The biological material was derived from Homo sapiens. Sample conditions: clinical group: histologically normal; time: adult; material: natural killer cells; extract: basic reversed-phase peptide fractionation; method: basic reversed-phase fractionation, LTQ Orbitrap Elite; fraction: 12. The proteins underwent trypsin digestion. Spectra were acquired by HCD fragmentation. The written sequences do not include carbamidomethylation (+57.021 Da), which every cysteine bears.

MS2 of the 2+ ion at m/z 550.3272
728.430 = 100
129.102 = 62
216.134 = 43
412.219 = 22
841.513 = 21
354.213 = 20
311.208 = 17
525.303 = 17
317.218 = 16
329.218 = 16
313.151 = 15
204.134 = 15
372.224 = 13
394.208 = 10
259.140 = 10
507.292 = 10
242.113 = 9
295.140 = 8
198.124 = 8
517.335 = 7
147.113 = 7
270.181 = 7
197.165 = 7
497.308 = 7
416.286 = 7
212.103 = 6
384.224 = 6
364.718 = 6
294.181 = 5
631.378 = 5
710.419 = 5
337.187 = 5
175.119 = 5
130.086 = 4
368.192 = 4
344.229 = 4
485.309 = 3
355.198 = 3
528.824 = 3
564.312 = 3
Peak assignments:
147.11 y1 +K
204.13 y2 +G
317.22 y3 +L
416.29 y4 +V
517.34 y5 +T
631.38 y6 +N
728.43 y7 +P
364.72 y7^2+
841.51 y8 +L
485.31 y9^2+ +K
259.14 b2 +[Carbamyl]-SK
372.22 b3 +L
129.10 y1-H2O
130.09 y1-NH3
710.42 y7-H2O
242.11 b2-NH3
354.21 b3-H2O
355.20 b3-NH3
344.23 a3
212.10 internal-PN
270.18 internal-VLG
295.14 internal-PNT-H2O
313.15 internal-PNT
412.22 internal-PNTV
525.30 internal-PNTVL
Proposed peptides:
  [Carbamyl]-SKLPNTVLGK [near certain]
Modifications: carbamylation on the N-terminus | Theoretical neutral mass: 1098.6397 Da | Share of listed intensity explained: 72% | Bonds covered: 9 of 9 | Source protein: EH domain-containing protein 1 (EHD1, Q9H4M9) | Position in protein: 474-483 | Organism: Homo sapiens | Precursor neutral mass: 1098.640 Da